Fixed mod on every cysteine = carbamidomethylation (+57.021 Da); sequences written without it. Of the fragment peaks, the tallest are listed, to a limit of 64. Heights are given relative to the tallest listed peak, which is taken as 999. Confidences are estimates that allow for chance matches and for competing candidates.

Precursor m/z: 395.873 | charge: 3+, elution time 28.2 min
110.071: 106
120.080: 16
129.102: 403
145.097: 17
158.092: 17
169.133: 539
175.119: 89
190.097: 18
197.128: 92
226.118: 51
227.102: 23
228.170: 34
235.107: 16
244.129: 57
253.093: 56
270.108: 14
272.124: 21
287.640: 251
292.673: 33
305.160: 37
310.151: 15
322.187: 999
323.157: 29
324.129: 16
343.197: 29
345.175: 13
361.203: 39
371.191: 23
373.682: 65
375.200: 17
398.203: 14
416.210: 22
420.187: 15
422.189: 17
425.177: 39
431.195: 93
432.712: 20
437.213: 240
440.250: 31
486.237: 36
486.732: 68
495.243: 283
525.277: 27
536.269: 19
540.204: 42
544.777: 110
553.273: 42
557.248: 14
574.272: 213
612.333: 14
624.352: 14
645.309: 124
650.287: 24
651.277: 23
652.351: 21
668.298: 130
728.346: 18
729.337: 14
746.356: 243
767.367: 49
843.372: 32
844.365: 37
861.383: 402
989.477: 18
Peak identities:
  322.187 y2
  169.133 a2
  861.383 y7
  495.243 y8^2+
  287.640 y4^2+
  746.356 y6
  437.213 y3
  574.272 y4
  645.309 y5
  544.777 y9^2+
  110.071 immonium H
  431.195 y7^2+
  197.128 b2
  175.119 y1
  486.732 y8-NH3^2+
  373.682 y6^2+
  244.129 internal KD
  253.093 internal HD
  425.177 internal DTAH
  844.365 y7-NH3
  305.160 y2-NH3
  486.237 y8-H2O^2+
  228.170 internal VK
  843.372 y7-H2O
  440.250 b4
  343.197 internal VKD
  323.157 y5^2+
  416.210 internal KDTA
  432.712 b8^2+
  536.269 y9-NH3^2+
  728.346 y6-H2O
  989.477 y8
  158.092 y1-NH3
  375.200 b7^2+
  422.189 y7-H2O^2+
  120.080 immonium F
  324.129 internal AHD
  420.187 y3-NH3
  310.151 internal TAH
  612.333 b6
  557.248 y4-NH3
  729.337 y6-NH3
  345.175 internal KDT
Hits:
  PVKDTAHDFR, firm, 99%
Theoretical neutral mass: 1184.5938 Da | Neutral mass: 1184.597 Da

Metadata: Sample organism: Homo sapiens. The method of fragmentation was HCD.